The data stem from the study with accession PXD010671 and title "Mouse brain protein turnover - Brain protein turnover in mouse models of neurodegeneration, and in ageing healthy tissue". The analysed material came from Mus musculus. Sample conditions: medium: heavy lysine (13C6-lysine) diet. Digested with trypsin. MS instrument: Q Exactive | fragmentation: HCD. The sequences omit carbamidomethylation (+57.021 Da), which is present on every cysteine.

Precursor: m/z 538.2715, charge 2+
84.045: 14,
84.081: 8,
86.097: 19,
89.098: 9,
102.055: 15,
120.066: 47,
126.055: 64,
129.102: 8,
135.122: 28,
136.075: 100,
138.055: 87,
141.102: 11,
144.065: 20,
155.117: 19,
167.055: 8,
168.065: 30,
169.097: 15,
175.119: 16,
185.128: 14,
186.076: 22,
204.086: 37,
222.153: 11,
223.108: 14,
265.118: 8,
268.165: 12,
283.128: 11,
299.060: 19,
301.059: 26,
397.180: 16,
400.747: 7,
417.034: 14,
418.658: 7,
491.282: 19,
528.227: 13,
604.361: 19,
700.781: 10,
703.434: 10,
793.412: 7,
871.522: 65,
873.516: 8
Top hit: SK(+6)EQLNSYT
Reliability: 0.45
Neutral mass: 1074.528 Da
Peaks accounted for:
84.045: 14 (Imm-E-H2O),
84.081: 8 (unknown),
86.097: 19 (Imm-L/I),
89.098: 9 (unknown),
102.055: 15 (y1-H2O),
120.066: 47 (y1),
126.055: 64 (unknown),
129.102: 8 (unknown),
135.122: 28 (unknown),
136.075: 100 (Imm-Y),
138.055: 87 (unknown),
141.102: 11 (unknown),
144.065: 20 (unknown),
155.117: 19 (unknown),
167.055: 8 (unknown),
168.065: 30 (unknown),
169.097: 15 (unknown),
175.119: 16 (unknown),
185.128: 14 (unknown),
186.076: 22 (unknown),
204.086: 37 (unknown),
222.153: 11 (b2),
223.108: 14 (unknown),
265.118: 8 (y2-H2O),
268.165: 12 (unknown),
283.128: 11 (y2),
299.060: 19 (unknown),
301.059: 26 (unknown),
397.180: 16 (unknown),
400.747: 7 (unknown),
417.034: 14 (unknown),
418.658: 7 (unknown),
491.282: 19 (unknown),
528.227: 13 (unknown),
604.361: 19 (unknown),
700.781: 10 (unknown),
703.434: 10 (unknown),
793.412: 7 (b7),
871.522: 65 (unknown),
873.516: 8 (unknown)